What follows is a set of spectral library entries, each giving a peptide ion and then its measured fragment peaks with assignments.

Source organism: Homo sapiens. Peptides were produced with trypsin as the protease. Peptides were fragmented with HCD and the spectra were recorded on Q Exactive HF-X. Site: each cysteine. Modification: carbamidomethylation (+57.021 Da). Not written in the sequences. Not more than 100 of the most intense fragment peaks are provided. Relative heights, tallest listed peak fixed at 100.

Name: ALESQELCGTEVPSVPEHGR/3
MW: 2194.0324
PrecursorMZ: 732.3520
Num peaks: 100
101.071 2 Q immonium
102.055 5 E immonium
133.043 3 C(cam) immonium
136.076 3
141.066 1
157.097 2 internal-PS-CO
157.134 38 a2+
167.081 6 internal-PS-H2O
175.119 5 y1+
183.094 1
183.111 2
185.092 5 internal-PS
185.128 27 b2+
185.147 1
199.071 2 internal-ES-H2O
214.075 2
216.098 3 internal-SQ
217.081 2 internal-ES
219.602 1
227.103 1 internal-PE
231.098 2 internal-TE
232.140 3 y2+
238.155 1
243.133 3 internal-LE
258.108 1 internal-QE
266.149 6 internal-VPS-H2O
270.108 2 internal-GTE-H2O
284.160 4 internal-VPS
288.119 3 internal-GTE
298.151 10 y5++
301.096 4 internal-CGT-H2O
309.119 3
314.171 5 b3+
319.108 2 internal-CGT
321.157 3
327.130 3 internal-ESQ-H2O
330.164 2 internal-LES
345.139 5 internal-ESQ
347.685 2 y6++
367.234 1
369.199 8 y3+
371.193 2 internal-QEL
395.228 2
401.204 2 b4+
430.141 2
439.727 25 y8++
448.148 4 internal-CGTE
456.172 3
458.227 2 internal-LESQ
474.186 1 internal-ESQE
489.261 3 y9++
498.241 3 y4+
511.256 2 b5-H2O+
519.226 2
525.215 2
529.274 2
536.247 1
543.223 3
547.216 2
561.239 3
569.258 2
578.273 3 y5-NH3+
587.269 2
595.295 58 y5+
640.296 1 b6-H2O+
641.288 2
654.257 1
658.305 6 b6+
672.265 2
694.360 5 y6+
712.835 3 y13++
713.326 2
747.296 1
769.382 3 y14++
771.395 4 b7+
781.395 10 y7+
833.892 2 y15++
860.434 2 y8-H2O+
861.423 3 y8-NH3+
878.448 100 y8+
879.643 2
887.359 3
889.424 1
905.370 2
931.415 2 b8+
932.424 2
941.438 4 y17++
977.515 7 y9+
988.439 2 b9+
997.462 1
1005.965 3 y18++
1016.404 2
1071.479 3 b10-H2O+
1106.558 4 y10+
1182.508 1
1200.526 3 b11-H2O+
1207.597 1 y11+
1218.534 2 b11+
1264.624 6 y12+
1424.651 3 y13+
How sure: confident

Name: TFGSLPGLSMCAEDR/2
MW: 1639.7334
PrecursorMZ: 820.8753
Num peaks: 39
104.053 20 M immonium
120.081 9 F immonium
132.828 6
133.045 5
159.091 8
175.119 12 y1+
189.632 5
201.123 6 internal-SL
203.067 6
220.119 5
221.128 23 a2+
249.123 14 b2+
252.462 5
290.146 6 y2+
292.129 6 internal-FGS
302.412 15
316.097 24
334.107 24
360.200 13
375.165 16 b4-H2O+
387.202 6
393.174 7 b4+
447.189 6
460.251 5
478.269 8
488.251 8 b5-H2O+
568.246 20 y10++
650.250 7 y5+
659.325 6
735.326 6
868.329 12 y7+
894.390 18
1009.416 32
1024.014 7
1038.439 7 y9+
1135.488 100 y10+
1140.437 6
1195.497 60
1308.575 7
How sure: confident